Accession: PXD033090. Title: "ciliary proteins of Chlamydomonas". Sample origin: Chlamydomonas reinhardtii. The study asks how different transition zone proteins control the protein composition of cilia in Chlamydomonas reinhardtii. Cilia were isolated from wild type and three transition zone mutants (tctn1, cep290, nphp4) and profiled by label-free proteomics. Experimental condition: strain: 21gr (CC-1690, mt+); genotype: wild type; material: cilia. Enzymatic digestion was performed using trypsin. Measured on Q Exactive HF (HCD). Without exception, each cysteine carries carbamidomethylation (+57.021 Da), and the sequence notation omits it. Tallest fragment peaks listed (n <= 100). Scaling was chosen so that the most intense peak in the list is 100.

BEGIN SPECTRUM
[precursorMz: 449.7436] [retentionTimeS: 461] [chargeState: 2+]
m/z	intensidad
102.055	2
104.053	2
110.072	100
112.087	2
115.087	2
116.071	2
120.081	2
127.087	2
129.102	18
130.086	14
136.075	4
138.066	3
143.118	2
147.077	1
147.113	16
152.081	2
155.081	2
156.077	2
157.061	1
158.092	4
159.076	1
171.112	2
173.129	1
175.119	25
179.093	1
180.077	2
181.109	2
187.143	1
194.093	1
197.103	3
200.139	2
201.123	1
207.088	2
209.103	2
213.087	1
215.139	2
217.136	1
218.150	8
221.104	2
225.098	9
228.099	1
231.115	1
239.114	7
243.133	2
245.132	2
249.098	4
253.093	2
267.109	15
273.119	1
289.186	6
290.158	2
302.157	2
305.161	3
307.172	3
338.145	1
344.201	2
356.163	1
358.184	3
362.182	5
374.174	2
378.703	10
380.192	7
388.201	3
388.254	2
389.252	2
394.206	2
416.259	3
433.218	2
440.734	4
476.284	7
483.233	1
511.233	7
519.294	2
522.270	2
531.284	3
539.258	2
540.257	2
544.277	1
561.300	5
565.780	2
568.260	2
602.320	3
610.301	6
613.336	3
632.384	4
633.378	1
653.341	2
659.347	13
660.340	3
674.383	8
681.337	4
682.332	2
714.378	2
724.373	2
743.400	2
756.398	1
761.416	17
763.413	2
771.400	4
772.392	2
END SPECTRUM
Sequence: HEIMVAAK
Reliability: 99%
PTMs: none | Molecular formula: C39H67N11O11S | Theoretical neutral mass: 897.4742 Da | Precursor mass error: -1.8 ppm | Bonds covered: 7 of 7 | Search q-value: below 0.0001 | Measured neutral mass: 897.473 Da
Fragment assignments:
| m/z | ion |
|---|---|
| 102.055 | imm E |
| 104.053 | imm M |
| 110.072 | imm H |
| 129.102 | y1-H2O |
| 130.086 | y1-NH3 |
| 143.118 | internal-VA-CO |
| 147.113 | y1 |
| 171.112 | internal-VA |
| 200.139 | y2-H2O |
| 201.123 | y2-NH3 |
| 215.139 | internal-EI-CO |
| 217.136 | internal-IM-CO |
| 218.150 | y2 |
| 231.115 | internal-MV |
| 239.114 | a2 |
| 243.133 | internal-EI |
| 245.132 | internal-IM |
| 249.098 | b2-H2O |
| 267.109 | b2 |
| 289.186 | y3 |
| 344.201 | internal-IMV |
| 356.163 | internal-EIM-H2O |
| 362.182 | b3-H2O |
| 374.174 | internal-EIM |
| 380.192 | b3 |
| 388.254 | y4 |
| 440.734 | parent-H2O^2 |
| 511.233 | b4 |
| 519.294 | y5 |
| 610.301 | b5 |
| 632.384 | y6 |
| 653.341 | a6 |
| 681.337 | b6 |
| 761.416 | y7 |